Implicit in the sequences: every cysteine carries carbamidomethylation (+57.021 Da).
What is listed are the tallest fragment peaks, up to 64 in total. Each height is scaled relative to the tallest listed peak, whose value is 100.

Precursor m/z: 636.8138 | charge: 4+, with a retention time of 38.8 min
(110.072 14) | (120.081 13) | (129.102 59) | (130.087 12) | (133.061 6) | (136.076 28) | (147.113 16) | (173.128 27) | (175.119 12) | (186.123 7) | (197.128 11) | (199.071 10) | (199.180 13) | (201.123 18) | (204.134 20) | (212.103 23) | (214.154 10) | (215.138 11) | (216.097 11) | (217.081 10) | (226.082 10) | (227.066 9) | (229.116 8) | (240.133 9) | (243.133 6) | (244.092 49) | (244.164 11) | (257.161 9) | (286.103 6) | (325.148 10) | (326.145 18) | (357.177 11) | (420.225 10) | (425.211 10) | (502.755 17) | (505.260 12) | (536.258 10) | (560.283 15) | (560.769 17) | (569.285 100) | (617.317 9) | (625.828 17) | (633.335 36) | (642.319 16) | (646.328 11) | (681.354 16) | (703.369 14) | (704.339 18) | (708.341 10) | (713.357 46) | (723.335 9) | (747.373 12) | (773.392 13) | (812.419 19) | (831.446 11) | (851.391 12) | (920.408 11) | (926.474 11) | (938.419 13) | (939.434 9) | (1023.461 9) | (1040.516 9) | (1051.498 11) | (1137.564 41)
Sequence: KQYSQSESLDQIPNNVAHATEGK 0.99
PTMs: none | Molecular formula: C107H170N32O40 | Calculated mass: 2543.2252 Da | Error: +0.3 ppm | Intensity explained: 74% | Source protein: Mitogen-activated protein kinase kinase kinase 14 (MAP3K14, Q99558) | Position in protein: 106-128
What each peak is: 110.072 = immonium H, 120.081 = b2-H2O++, 129.102 = y1-H2O+, 130.087 = y1-NH3+, 136.076 = immonium Y, 147.113 = y1+, 173.128 = int(SL-CO), 186.123 = y2-H2O+, 199.071 = int(SE-H2O), 201.123 = int(SL), 204.134 = y2+, 212.103 = int(PN), 216.097 = int(SQ), 217.081 = int(SE), 229.116 = int(LD), 240.133 = b2-NH3+, 244.092 = int(DQ), 257.161 = b2+, 326.145 = int(PNN), 357.177 = y7++, 420.225 = b3+, 425.211 = int(PNNV), 505.260 = y5+, 560.283 = y11-H2O++, 560.769 = y11-NH3++, 569.285 = y11++, 617.317 = y12-NH3++, 625.828 = y12++, 642.319 = y6+, 704.339 = b12++, 713.357 = y7+, 747.373 = y14++, 812.419 = y8+, 851.391 = b7+, 920.408 = b8-H2O+, 926.474 = y9+, 938.419 = b8+, 1040.516 = y10+, 1051.498 = b9+, 1137.564 = y11+

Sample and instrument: Origin (species): Homo sapiens. Peptide fragmentation: HCD.